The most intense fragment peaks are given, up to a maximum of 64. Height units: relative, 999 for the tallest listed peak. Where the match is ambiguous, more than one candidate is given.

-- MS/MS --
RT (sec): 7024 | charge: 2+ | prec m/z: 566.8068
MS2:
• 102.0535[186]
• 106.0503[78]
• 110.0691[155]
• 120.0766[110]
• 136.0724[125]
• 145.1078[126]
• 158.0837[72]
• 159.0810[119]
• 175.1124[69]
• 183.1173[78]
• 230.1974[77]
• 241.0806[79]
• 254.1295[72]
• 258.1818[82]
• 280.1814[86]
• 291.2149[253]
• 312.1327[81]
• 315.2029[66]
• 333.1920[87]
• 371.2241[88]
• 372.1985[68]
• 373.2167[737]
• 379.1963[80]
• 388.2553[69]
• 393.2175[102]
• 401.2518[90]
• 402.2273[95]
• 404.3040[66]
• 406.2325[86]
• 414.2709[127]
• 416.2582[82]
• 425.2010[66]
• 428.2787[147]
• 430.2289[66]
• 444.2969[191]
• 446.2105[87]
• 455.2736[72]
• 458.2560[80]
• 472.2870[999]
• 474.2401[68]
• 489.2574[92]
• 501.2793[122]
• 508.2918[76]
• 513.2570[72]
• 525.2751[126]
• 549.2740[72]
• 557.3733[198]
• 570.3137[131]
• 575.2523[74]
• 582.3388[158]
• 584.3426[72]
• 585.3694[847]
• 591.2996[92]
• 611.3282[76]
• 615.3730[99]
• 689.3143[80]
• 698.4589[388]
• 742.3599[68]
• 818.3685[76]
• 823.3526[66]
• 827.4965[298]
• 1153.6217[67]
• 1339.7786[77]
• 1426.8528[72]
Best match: [+144.1021]-LDVLLEEAS, probability 99%
Elemental formula: C47[13C]3H85N10[15N]O18
Theoretical neutral mass: 1131.6145 Da
Mass error: -13.6 ppm
Share of listed intensity explained: 46%
Measured neutral mass: 1131.599 Da
Residues whose order the peaks leave open: L1-D2, E7-A8
Identified fragments: b3 472.2870 | b4 585.3694 | b2 373.2167 | b5 698.4589 | b6 827.4965 | a4 557.3733 | a3 444.2969 | imm(E) 102.0535 | cleaved tag 145.1078 | y1 106.0503 | a1 230.1974

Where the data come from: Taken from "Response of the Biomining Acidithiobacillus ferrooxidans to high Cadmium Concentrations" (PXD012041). Sample: Acidithiobacillus ferrooxidans ATCC 53993. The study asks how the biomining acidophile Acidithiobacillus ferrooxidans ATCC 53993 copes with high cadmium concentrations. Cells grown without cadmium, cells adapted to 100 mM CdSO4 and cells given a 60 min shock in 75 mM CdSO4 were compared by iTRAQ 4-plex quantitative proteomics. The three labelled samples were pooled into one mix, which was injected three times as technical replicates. The peptides come from proteins digested with trypsin. What were the spectra measured on? TripleTOF 5600.